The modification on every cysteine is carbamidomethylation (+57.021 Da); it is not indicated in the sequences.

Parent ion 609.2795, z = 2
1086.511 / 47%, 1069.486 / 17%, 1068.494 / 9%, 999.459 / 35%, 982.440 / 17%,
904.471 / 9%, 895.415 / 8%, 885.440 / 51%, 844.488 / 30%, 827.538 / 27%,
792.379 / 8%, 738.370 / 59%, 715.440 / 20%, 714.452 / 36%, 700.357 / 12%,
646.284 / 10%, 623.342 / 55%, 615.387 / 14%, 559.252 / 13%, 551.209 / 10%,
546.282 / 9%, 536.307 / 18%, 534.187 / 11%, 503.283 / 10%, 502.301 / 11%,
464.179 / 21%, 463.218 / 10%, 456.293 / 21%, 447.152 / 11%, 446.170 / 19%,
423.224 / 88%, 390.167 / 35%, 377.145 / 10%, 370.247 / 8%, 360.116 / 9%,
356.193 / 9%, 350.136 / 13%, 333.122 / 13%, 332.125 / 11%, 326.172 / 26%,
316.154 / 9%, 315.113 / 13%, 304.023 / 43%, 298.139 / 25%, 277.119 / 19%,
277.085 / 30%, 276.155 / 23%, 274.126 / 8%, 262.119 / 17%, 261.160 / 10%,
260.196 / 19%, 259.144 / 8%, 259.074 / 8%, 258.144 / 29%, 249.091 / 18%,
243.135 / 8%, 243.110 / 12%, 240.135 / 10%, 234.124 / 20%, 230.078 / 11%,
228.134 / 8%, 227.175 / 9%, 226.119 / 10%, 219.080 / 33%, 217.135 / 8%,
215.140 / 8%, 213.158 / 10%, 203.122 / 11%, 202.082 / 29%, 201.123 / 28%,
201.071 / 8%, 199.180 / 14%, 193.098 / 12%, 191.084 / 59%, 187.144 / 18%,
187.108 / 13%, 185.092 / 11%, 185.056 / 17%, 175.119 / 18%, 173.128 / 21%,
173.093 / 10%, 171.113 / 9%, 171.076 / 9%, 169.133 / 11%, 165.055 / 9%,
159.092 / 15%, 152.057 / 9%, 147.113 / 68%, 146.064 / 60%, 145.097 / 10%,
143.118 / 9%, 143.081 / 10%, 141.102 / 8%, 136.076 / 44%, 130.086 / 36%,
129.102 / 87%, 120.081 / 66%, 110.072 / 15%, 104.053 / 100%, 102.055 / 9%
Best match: MSNFDSIFEK, probability 0.99
Modifications: none
Mass error: +0.8 ppm
Matched intensity: 45%
Bonds covered: 9 of 9
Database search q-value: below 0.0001
Neutral mass: 1216.544 Da
Peak assignments: 102.055 Imm-E, 104.053 Imm-M, 120.081 Imm-F, 129.102 y1-H2O, 130.086 y1-NH3, 147.113 y1, 191.084 a2, 201.071 b2-H2O, 219.080 b2, 258.144 y2-H2O, 276.155 y2, 315.113 b3-H2O, 332.125 internal FDS-H2O, 333.122 b3, 350.136 internal FDS, 377.145 internal NFD, 423.224 y3, 463.218 internal FDSI, 464.179 internal SNFD, 536.307 y4, 623.342 y5, 738.370 y6, 885.440 y7, 1068.494 y9-H2O, 1069.486 y9-NH3, 1086.511 y9

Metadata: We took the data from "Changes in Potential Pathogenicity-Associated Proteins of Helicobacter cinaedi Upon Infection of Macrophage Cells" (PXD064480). Species of origin: Helicobacter cinaedi CCUG 18818 = ATCC BAA-847. Conditions of this sample: strain: ATCC BAA-847. Protease for the digest: trypsin. Recorded on Q Exactive HF.